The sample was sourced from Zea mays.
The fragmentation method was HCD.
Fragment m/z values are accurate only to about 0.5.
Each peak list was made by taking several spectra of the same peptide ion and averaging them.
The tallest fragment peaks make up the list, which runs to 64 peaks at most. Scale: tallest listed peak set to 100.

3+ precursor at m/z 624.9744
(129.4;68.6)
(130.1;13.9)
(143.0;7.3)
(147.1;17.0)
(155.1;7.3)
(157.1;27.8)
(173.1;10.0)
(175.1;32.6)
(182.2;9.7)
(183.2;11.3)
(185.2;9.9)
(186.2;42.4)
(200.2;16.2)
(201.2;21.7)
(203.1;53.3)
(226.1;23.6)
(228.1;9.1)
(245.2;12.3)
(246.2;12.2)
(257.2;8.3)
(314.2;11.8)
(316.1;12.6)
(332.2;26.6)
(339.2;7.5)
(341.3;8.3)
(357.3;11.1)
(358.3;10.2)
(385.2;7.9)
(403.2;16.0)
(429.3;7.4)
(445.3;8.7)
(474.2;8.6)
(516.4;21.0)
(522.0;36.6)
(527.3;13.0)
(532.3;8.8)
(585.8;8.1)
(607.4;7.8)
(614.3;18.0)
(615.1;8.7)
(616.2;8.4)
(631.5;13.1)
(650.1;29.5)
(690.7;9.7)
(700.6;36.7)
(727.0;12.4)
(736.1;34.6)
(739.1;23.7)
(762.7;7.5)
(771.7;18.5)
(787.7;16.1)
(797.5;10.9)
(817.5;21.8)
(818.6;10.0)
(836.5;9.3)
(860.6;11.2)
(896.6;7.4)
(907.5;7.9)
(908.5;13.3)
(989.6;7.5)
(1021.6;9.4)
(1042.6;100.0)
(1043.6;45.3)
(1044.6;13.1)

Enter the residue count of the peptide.
Its length is 18 residues.

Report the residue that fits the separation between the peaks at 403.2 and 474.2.
Delta = 71.0; match: alanine (A) (residue mass 71.0).

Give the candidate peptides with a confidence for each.
SDEAATAGKPQWDAAQVK
Probability correct: 99%

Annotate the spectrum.
130.1 (y1-NH3+), 147.1 (y1+), 175.1 (a2+), 185.2 (b2-H2O+), 203.1 (b2+), 246.2 (y2+), 314.2 (b3-H2O+), 332.2 (b3+), 357.3 (y3-NH3+), 385.2 (b4-H2O+), 403.2 (b4+), 445.3 (y4+), 474.2 (b5+), 516.4 (y5+), 522.0 (y9++), 585.8 (y10++), 614.3 (y6-NH3+ or y11++), 631.5 (y6+), 650.1 (y12++), 700.6 (y13++), 736.1 (y14++), 762.7 (y15-H2O++), 771.7 (y15++), 817.5 (y7+), 818.6 (y7+ isotope), 1042.6 (y9+), 1043.6 (y9+ isotope)

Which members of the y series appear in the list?
y1, y2, y4, y5, y6, y7, y9, y10, y12, y13, y14 and y15.

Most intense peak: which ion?
That's y9+ at m/z 1042.6, in other words the last 9 residues (PQWDAAQVK), charge 1+.

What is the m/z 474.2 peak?
The ion at m/z 474.2 is b5+, corresponding to the first 5 residues (SDEAA), charge 1+.

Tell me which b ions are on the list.
b2, b3, b4 and b5.